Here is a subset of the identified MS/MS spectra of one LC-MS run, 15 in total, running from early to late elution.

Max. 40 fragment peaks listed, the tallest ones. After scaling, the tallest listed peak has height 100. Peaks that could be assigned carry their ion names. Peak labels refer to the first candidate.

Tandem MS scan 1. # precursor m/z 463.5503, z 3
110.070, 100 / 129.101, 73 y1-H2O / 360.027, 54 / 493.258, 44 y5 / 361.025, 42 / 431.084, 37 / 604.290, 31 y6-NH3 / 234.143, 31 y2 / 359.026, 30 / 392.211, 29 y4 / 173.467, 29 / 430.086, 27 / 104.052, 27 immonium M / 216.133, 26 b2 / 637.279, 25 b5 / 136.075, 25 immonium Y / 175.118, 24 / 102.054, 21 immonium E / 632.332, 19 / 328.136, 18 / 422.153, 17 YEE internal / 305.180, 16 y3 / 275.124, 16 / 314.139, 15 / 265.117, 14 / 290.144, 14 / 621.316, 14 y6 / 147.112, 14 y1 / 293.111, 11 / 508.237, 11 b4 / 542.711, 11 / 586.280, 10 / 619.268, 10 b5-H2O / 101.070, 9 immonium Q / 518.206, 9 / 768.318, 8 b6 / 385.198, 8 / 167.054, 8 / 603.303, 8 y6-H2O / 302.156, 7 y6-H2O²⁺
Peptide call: SKYEEMQTSASK (confidence 0.99)
Error: +0.1 ppm; Neutral mass: 1387.629 Da

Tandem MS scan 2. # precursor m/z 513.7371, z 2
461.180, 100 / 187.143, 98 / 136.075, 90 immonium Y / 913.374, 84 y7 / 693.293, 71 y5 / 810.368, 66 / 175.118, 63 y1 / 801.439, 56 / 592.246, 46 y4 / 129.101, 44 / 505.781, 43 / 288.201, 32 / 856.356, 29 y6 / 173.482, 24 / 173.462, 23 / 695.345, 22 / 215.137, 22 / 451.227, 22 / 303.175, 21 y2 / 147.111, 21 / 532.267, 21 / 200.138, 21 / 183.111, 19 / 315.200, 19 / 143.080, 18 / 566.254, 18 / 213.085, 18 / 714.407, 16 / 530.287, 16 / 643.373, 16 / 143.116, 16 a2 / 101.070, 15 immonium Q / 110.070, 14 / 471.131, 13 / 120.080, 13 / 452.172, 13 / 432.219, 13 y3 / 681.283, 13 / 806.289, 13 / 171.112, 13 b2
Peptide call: LGYTC(cam)EQR (confidence 0.99)
Error: -0.4 ppm; Neutral mass: 1025.460 Da

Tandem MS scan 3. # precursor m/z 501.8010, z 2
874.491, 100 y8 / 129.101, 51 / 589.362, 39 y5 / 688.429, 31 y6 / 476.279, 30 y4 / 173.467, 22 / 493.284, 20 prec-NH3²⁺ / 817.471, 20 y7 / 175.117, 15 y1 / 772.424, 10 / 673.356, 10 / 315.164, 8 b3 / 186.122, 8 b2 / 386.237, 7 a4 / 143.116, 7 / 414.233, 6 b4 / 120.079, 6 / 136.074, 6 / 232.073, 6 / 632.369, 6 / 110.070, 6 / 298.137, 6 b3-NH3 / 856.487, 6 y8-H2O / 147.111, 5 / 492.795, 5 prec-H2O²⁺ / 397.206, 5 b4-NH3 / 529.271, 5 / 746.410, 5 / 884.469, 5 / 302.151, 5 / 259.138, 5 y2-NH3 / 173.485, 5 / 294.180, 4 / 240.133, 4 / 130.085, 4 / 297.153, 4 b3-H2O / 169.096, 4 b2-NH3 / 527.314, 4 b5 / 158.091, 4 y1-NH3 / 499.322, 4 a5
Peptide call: KGEVISITR (confidence 0.99)
Error: +0.5 ppm; Neutral mass: 1001.587 Da

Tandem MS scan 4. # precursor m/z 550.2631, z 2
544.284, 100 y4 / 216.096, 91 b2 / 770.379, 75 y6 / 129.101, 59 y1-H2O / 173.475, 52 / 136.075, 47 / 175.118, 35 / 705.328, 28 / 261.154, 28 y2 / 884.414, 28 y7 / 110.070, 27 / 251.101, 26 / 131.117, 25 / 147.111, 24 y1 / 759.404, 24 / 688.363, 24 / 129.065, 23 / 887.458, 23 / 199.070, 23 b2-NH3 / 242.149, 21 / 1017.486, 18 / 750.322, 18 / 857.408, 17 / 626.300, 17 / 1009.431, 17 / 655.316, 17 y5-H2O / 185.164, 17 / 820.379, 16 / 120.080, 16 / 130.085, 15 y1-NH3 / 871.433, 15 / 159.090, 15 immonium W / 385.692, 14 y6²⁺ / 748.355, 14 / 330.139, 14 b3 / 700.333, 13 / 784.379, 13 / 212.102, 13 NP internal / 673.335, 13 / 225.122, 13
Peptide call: TNNPEPWNK (confidence 0.99)
Error: +2.0 ppm; Neutral mass: 1098.512 Da

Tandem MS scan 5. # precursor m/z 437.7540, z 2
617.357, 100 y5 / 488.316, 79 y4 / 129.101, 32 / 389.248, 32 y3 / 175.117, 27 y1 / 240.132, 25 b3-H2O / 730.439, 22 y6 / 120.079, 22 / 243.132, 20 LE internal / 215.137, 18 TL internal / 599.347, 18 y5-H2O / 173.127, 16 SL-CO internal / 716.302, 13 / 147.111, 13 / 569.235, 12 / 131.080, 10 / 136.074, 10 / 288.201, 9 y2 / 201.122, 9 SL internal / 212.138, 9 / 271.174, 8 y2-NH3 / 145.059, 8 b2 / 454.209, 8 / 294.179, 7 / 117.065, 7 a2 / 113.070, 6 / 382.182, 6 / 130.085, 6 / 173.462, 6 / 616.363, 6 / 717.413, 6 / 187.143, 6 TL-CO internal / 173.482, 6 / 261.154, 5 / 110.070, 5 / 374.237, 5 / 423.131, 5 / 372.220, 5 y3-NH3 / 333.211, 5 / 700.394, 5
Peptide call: GSLEVTLR (confidence 0.99)
Error: +1.7 ppm; Neutral mass: 873.493 Da

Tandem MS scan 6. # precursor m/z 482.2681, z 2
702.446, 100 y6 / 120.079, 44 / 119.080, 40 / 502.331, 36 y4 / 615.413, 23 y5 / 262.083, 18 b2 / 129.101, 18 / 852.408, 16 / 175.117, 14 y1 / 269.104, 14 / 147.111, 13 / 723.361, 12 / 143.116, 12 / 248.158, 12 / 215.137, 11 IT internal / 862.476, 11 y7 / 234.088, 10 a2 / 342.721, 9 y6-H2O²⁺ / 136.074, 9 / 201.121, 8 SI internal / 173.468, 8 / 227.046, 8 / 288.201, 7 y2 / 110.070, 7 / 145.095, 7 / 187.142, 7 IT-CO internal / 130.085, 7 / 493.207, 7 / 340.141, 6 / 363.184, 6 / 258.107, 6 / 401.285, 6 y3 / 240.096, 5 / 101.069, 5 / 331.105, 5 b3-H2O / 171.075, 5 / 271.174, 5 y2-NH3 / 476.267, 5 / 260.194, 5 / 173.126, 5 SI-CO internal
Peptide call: TC(cam)SITILR (confidence 0.99)
Error: -0.3 ppm; Neutral mass: 962.522 Da

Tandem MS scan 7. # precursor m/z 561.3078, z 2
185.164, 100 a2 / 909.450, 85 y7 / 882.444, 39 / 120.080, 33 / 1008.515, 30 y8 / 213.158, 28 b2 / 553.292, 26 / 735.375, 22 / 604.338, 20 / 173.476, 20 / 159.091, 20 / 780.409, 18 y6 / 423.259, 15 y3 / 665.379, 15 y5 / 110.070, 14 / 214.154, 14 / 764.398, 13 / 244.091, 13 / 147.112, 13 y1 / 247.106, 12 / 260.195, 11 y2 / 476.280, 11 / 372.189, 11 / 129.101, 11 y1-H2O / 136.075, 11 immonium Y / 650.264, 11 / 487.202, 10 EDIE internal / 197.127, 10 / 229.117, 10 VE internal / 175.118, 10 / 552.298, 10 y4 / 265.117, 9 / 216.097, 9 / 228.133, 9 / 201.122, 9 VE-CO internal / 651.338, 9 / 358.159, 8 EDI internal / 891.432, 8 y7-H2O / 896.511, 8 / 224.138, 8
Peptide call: IVEDIEYLK (confidence 0.99)
Error: -0.5 ppm; Neutral mass: 1120.601 Da

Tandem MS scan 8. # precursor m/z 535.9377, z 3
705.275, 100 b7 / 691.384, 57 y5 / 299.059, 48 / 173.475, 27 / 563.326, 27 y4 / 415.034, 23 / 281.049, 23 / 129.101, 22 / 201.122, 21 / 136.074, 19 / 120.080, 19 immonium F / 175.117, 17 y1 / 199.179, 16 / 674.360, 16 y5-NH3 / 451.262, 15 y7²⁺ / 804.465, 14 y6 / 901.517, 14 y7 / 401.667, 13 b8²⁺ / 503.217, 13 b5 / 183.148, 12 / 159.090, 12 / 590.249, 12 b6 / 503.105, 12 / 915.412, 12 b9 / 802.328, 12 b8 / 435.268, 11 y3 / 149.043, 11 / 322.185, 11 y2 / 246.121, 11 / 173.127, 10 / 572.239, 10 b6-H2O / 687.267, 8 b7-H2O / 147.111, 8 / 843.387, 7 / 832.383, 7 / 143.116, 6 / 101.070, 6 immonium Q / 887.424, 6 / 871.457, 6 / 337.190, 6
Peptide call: RGSSDSDPLQQLFR (confidence 0.99)
Error: +0.4 ppm; Neutral mass: 1604.791 Da

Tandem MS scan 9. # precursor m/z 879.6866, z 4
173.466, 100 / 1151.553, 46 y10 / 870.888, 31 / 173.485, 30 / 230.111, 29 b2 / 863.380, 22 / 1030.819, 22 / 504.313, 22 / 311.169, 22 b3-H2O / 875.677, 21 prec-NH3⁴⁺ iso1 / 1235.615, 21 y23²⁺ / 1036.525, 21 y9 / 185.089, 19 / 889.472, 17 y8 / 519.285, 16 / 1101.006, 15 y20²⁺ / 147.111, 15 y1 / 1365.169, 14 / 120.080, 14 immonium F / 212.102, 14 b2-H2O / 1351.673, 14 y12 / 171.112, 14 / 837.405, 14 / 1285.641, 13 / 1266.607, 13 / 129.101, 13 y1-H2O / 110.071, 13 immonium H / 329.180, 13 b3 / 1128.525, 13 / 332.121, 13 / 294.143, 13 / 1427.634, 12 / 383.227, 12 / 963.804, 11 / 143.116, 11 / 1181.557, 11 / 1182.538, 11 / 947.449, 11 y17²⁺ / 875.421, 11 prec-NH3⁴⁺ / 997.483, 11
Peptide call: QTVVNSC(cam)GTVGLVHAVANNQDSIDFDNNSALKK (confidence 0.90)
Error: +1.8 ppm; Neutral mass: 3514.717 Da

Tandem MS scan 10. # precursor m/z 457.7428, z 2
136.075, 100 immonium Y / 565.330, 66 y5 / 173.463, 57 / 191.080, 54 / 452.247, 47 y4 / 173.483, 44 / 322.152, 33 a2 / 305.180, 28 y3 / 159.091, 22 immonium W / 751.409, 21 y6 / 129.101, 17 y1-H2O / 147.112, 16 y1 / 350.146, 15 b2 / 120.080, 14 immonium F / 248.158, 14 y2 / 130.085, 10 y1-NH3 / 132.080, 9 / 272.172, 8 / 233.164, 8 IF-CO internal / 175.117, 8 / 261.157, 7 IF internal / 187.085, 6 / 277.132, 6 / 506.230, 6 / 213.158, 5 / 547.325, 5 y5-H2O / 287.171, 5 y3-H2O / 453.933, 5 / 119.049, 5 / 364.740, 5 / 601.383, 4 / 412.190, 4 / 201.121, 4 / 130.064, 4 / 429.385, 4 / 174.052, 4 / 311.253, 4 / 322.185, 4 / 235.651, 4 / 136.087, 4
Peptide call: YWIFGTK (confidence 0.99)
Error: +1.4 ppm; Neutral mass: 913.471 Da

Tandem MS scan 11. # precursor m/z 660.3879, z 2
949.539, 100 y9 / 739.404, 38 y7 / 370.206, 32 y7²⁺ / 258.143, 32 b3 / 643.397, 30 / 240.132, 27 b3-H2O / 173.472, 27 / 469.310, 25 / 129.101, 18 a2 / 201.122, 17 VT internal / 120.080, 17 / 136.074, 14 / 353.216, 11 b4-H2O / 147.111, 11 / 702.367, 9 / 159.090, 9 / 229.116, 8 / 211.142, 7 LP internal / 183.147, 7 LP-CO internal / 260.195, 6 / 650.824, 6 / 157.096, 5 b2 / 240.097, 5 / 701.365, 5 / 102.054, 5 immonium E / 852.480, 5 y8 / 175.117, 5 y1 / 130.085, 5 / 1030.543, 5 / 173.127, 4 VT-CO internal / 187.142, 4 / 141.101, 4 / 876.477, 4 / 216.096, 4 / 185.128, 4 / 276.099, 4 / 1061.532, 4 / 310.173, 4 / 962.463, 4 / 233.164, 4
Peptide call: GVTLPLPPAGELR (confidence 0.99)
Error: +0.3 ppm; Neutral mass: 1318.761 Da

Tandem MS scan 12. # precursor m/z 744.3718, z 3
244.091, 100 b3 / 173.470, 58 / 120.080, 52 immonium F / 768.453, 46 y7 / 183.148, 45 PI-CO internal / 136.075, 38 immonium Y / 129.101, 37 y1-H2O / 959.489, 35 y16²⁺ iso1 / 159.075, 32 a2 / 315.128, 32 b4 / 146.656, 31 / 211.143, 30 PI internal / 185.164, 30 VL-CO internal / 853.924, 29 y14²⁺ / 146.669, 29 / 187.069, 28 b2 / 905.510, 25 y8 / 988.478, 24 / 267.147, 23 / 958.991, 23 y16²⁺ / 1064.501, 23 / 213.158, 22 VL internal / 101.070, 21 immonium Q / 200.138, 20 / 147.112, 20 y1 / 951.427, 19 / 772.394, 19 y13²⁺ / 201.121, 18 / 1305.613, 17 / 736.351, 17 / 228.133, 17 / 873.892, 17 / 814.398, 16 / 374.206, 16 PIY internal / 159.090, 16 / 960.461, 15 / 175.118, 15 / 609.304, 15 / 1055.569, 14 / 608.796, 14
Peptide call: DAGAPIYAYEFQHPPSVLQK (confidence 0.90)
Error: -5.5 ppm; Neutral mass: 2230.094 Da

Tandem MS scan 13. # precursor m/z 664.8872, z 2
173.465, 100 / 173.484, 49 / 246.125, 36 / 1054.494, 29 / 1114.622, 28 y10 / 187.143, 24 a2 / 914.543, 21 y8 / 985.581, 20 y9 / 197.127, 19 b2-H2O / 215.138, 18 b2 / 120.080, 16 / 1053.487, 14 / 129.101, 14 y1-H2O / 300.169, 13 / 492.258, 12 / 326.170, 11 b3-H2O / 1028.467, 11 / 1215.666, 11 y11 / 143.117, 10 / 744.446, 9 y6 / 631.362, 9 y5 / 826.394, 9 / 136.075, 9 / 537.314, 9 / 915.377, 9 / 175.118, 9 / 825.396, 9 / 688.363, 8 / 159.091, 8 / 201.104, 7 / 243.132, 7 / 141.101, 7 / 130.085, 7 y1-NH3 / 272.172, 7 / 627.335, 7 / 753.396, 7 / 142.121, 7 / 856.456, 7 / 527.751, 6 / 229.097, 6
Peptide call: ITEAGLIEILEK (confidence 0.99)
Error: -0.0 ppm; Neutral mass: 1327.760 Da

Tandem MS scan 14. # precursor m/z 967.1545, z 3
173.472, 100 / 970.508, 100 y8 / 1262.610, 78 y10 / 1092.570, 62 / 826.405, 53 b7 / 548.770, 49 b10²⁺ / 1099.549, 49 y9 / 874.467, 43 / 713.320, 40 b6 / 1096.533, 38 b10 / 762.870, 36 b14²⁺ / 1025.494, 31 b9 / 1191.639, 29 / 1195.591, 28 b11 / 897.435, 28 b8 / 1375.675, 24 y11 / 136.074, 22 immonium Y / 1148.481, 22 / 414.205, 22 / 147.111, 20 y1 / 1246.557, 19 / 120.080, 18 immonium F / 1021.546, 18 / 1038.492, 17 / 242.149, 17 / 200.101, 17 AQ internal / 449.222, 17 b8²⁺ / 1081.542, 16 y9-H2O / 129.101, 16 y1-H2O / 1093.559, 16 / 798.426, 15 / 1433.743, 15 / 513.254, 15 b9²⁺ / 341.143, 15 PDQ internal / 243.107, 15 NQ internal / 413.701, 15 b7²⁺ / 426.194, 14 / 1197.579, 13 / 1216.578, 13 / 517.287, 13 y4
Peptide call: HELDAFLAQAVSNQLYEPDQLQELK (confidence 0.90)
Error: +0.6 ppm; Neutral mass: 2898.442 Da
Probably mixed in: LGAIFNQVAFPLQYTPR [z=2] - b3 242.149, y7 874.467, y9 1092.570, y10 1191.639, y12 1433.743

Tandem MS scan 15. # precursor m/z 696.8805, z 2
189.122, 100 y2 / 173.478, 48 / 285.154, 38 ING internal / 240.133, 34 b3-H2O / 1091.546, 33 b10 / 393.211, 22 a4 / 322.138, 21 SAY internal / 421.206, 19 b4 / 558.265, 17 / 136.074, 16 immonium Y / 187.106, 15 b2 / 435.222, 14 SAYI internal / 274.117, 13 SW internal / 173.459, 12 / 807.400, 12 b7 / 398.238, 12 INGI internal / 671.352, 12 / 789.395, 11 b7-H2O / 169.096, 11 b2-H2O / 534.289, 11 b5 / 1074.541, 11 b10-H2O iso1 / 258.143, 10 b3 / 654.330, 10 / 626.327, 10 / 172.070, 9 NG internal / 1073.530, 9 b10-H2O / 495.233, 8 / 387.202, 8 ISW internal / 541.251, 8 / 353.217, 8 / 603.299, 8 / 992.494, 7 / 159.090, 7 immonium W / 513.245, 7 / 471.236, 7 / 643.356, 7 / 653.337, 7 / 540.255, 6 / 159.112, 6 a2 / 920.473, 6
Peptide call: VSAYISWINGIIG (confidence 0.99)
Error: +1.1 ppm; Neutral mass: 1391.746 Da

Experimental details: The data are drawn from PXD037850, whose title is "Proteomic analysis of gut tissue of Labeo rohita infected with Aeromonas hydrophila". The sample originates from Labeo rohita. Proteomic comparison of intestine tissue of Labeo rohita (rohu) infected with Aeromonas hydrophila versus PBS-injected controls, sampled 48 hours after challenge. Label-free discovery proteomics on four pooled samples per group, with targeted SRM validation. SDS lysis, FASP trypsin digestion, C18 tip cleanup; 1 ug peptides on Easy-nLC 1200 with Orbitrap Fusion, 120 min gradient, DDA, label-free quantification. The digestion used trypsin. Spectra were recorded on Orbitrap Fusion using HCD fragmentation.